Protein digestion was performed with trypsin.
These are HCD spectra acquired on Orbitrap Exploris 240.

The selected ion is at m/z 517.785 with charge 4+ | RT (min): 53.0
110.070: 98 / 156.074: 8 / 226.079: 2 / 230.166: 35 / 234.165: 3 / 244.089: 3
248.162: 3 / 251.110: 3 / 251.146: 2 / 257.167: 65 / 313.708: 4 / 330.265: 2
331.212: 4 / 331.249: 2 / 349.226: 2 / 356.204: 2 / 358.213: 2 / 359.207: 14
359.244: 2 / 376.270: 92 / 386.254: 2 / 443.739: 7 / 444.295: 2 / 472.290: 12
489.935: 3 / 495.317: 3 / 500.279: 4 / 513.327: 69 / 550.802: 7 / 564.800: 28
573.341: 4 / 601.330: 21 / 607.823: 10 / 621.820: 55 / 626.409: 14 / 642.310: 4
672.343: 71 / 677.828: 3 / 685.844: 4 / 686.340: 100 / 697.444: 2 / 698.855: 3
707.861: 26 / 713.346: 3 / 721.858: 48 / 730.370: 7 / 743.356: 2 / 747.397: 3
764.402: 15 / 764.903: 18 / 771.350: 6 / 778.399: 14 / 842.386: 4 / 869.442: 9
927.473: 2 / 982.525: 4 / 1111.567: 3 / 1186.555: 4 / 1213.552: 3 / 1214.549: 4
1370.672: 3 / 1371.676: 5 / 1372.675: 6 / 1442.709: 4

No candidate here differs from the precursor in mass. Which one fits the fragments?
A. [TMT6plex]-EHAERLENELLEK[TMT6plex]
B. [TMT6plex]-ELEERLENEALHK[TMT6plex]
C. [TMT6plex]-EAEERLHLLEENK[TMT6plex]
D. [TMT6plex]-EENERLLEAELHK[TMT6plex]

B
The number of matched b and y ions is 2 for A, 21 for B, 2 for C and 10 for D.

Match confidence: 99%
Annotation: y(1) = 376.270 | y(2) = 513.327 | y(2)(2+) = 257.167 | y(3) = 626.409 | y(3)(2+) = 313.708 | y(4) = 697.444 | y(4)(2+) = 349.226 | y(10)(3+) = 489.935 | b(1) = 359.207 | b(2) = 472.290 | b(3) = 601.330 | b(4) = 730.370 | b(5)(2+) = 443.739 | b(6)(2+) = 500.279 | b(7)(2+) = 564.800 | b(8)(2+) = 621.820 | b(9) = 1371.676 | b(9)(2+) = 686.340 | b(10) = 1442.709 | b(10)(2+) = 721.858 | b(11)(2+) = 778.399 | y(1)-17 = 359.244 | y(2)-18 = 495.317 | b(5)-17 = 869.442 | b(6)-17 = 982.525 | b(7)-17 = 1111.567 | b(9)-17(2+) = 677.828 | b(10)-17(2+) = 713.346 | a(1) = 331.212 | a(2) = 444.295 | a(3) = 573.341 | internal-EN-18 = 226.079 | internal-EN = 244.089 | internal-LH = 251.146 | imm. H = 110.070 | intact tag = 230.166 | b(9) M+1 = 1372.675